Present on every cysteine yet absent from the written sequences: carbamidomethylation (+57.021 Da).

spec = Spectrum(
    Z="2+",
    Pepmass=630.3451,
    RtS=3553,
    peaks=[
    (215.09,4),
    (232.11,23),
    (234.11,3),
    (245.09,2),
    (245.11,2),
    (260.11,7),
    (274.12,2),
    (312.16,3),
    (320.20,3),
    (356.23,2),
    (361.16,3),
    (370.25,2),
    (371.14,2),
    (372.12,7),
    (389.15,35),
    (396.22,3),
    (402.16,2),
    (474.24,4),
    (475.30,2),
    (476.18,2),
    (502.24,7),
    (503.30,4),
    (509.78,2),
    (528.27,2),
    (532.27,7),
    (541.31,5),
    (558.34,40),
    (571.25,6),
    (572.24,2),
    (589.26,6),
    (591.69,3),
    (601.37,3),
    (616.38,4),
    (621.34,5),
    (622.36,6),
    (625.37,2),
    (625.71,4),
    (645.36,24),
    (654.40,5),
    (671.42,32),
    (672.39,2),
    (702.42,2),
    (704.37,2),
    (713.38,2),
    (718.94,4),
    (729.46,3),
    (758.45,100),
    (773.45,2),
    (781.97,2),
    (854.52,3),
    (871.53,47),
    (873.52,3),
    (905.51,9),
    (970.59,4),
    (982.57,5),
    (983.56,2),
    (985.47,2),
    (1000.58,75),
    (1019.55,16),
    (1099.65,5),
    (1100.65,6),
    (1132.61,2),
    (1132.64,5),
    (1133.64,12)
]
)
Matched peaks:
232.11: a2
260.11: b2
371.14: b3-18
389.15: b3
502.24: b4
541.31: y5-17
558.34: y5
571.25: b5-18
589.26: b5
621.34: precursor-18(2+)
671.42: y6
758.45: y7
854.52: y8-17
871.53: y8
982.57: y9-18
983.56: y9-17
1000.58: y9
1099.65: y10
1100.65: y10 isotope
Ranking: {"CVELSIGNVVR(me)": "80%"}
Measured neutral mass: 1258.676 Da

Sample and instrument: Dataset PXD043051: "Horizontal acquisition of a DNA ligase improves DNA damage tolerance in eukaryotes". The sample was obtained from Adineta vaga. Sample details: material: whole animal soluble protein extract. Protease for the digest: trypsin. Run on timsTOF Pro.